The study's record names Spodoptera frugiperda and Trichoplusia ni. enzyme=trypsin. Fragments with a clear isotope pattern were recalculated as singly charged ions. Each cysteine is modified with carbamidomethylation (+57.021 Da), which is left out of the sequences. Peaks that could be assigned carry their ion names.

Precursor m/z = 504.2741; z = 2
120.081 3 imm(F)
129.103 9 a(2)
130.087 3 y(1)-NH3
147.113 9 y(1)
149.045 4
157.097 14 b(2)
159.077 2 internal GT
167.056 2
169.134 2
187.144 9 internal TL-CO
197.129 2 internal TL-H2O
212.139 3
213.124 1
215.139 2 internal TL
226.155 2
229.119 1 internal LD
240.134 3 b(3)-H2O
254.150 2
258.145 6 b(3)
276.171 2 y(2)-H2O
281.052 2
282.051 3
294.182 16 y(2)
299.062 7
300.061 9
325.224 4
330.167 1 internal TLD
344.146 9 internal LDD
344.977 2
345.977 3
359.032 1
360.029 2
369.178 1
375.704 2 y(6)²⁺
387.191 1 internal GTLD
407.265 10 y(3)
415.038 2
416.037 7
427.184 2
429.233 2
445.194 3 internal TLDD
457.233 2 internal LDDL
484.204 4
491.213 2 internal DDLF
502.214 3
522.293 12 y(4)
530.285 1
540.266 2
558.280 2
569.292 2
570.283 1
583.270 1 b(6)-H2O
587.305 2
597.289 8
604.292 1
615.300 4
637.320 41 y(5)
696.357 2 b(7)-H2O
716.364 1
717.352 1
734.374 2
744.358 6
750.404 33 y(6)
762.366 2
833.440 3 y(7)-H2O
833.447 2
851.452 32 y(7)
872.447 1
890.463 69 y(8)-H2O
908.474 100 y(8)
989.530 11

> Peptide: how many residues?
Its length is 9 residues.

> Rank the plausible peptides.
#1 VGTLDDLFK, probability 99%